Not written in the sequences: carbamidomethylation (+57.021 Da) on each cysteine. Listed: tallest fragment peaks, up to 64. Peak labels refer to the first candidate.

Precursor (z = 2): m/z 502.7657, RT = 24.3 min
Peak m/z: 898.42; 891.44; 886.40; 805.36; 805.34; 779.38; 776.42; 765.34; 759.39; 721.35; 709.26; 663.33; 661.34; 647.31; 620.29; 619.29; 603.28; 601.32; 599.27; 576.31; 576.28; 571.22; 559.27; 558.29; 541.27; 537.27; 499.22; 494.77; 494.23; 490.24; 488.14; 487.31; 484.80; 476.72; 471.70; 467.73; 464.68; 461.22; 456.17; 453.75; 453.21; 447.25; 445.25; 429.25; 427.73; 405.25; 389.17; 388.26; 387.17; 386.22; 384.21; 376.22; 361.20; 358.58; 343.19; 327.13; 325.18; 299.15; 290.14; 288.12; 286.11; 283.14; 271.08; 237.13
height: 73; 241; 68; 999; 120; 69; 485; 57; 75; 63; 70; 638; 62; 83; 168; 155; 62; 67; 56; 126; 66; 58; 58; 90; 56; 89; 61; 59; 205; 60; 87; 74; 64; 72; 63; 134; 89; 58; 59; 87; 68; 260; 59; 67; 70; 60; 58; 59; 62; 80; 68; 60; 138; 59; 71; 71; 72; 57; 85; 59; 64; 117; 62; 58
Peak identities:
- 376.22: y3+
- 447.25: y4+
- 576.31: y5+
- 663.33: y6+
- 776.42: y7+
- 891.44: y8+
- 558.29: b5+
- 429.25: y4-H2O+
- 559.27: y5-NH3+
- 759.39: y7-NH3+
- 288.12: int. SEA
- 389.17: int. SEAT
Possible peptides:
1. LDLSEATQK, confident, 99%
Modified residues: none; Chemical formula: C42H73N11O17; Calculated mass: 1003.5186 Da; Error: -1.7 ppm; Share of listed intensity explained: 31%; Backbone bonds with an ion: 6 of 8; Measured neutral mass: 1003.517 Da; Stretches of unproven order: T7-K9

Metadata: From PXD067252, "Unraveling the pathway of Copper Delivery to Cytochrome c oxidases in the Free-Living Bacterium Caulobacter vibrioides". organism=Caulobacter vibrioides NA1000. Sample details: strain: NA1000; material: whole cells. Enzyme: trypsin. MS instrument: timsTOF Pro.